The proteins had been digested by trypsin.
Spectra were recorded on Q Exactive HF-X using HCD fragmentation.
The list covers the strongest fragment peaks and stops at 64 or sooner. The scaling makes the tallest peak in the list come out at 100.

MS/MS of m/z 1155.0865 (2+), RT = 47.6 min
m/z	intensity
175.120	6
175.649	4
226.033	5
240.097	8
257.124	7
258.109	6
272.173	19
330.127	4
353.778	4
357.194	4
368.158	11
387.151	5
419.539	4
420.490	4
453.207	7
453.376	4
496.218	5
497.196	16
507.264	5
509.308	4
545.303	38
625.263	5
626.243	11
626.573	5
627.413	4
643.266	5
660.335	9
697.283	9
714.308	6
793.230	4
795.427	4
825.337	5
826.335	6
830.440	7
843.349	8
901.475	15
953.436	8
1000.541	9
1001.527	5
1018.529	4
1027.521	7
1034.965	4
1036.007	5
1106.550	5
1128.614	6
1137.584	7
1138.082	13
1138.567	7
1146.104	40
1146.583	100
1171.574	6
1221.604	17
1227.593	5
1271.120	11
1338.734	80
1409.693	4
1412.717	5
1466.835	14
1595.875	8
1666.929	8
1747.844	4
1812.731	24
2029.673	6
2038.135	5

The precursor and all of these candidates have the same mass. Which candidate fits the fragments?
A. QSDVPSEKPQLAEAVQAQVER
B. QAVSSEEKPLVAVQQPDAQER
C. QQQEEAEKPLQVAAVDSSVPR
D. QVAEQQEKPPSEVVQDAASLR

C. Match counts for b and y ions: 2 for A, 2 for B, 16 for C and 1 for D.

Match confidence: 99%
Ions assigned: 175.12 [y1] | 240.10 [b2-NH3] | 257.12 [b2] | 258.11 [internal QE] | 272.17 [y2] | 330.13 [internal EEA] | 357.19 [a3] | 368.16 [b3-NH3] | 387.15 [internal QEE] | 496.22 [b4-H2O] | 497.20 [b4-NH3] | 509.31 [internal PLQVA] | 545.30 [y5] | 625.26 [b5-H2O] | 626.24 [b5-NH3] | 643.27 [b5] | 660.34 [y6] | 697.28 [b6-NH3] | 714.31 [b6] | 825.34 [b7-H2O] | 826.34 [b7-NH3] | 830.44 [y8] | 843.35 [b7] | 901.48 [y9] | 953.44 [b8-H2O] | 1000.54 [y10] | 1018.53 [y19-NH3(2+)] | 1128.61 [y11] | 1146.10 [prec-H2O(2+)] | 1146.58 [prec-NH3(2+)] | 1338.73 [y13] | 1466.84 [y14] | 1595.88 [y15] | 1666.93 [y16] | 1747.84 [b16-NH3]